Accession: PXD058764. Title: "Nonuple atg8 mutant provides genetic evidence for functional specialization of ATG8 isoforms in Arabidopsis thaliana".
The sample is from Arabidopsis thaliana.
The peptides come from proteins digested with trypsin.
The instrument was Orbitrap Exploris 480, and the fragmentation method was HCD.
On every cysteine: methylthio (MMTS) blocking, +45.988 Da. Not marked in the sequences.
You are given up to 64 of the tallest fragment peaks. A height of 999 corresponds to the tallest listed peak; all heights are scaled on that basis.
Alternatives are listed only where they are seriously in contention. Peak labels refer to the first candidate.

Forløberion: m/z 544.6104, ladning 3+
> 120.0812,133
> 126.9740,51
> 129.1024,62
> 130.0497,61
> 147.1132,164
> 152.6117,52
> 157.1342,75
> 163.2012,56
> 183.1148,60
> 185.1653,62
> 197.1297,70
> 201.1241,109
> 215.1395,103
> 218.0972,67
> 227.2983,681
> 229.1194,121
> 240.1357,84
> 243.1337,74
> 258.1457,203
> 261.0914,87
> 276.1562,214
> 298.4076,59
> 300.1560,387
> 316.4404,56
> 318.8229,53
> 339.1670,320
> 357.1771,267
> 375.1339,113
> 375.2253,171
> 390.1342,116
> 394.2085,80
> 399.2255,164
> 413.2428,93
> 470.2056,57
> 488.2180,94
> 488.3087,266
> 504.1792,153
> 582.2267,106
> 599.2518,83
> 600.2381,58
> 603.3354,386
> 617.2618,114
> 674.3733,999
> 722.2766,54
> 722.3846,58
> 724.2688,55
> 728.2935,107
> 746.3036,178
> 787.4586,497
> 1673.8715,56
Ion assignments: 147.11 is y1, 276.16 is y2, 375.23 is y3, 488.31 is y4, 603.34 is y5, 674.37 is y6, 787.46 is y7, 243.13 is b2, 357.18 is b3, 488.22 is b4, 617.26 is b5, 746.30 is b6, 129.10 is y1-H2O, 258.15 is y2-H2O, 339.17 is b3-H2O, 470.21 is b4-H2O, 599.25 is b5-H2O, 600.24 is b5-NH3, 728.29 is b6-H2O, 215.14 is a2, 201.12 is internal-EV-CO, 229.12 is internal-EV, 261.09 is internal-ME, 300.16 is internal-IAD, 375.13 is internal-NME, 390.13 is internal-MEE, 399.23 is internal-VIAD, 413.24 is internal-EVIA, 504.18 is internal-NMEE
Interpretation: ELNMEEVIADIVEK
P(correct): 0.99
Mass error: -1.8 ppm
Measured neutral mass: 1630.809 Da